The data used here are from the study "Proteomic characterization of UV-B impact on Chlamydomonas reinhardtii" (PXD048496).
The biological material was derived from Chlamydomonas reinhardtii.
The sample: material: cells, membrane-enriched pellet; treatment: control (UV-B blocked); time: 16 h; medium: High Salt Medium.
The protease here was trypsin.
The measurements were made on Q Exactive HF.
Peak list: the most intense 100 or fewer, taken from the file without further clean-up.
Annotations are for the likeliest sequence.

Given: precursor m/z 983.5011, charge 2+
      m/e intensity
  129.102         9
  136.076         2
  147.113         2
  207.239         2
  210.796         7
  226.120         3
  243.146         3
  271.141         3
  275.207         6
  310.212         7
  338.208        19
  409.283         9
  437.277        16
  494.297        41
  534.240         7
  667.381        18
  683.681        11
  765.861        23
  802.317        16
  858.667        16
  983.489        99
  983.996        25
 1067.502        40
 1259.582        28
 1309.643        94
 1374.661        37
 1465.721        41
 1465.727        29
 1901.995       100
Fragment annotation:
129.102 y1-H2O
136.076 imm. Y
147.113 y1
271.141 int. GVN
275.207 y2
310.212 a3
338.208 b3
409.283 a4
437.277 b4
494.297 b5
667.381 y6
1067.502 y10-CH4SO
1259.582 y11
1309.643 y12-CH4SO
1465.727 y14-CH4SO
Putative peptide: [Gln->pyro-Glu]-QLIVGVNKM[Oxidation]DSDTAGYKK (90%)
Molecular formula: C85H140N22O29S; Monoisotopic mass: 1964.9877 Da; Error: -0.0 ppm; Matched intensity: 45%; Measured neutral mass: 1964.988 Da; Residues whose order the peaks leave open: Q1-I3, V6-N7, K8-D12, T13-Y16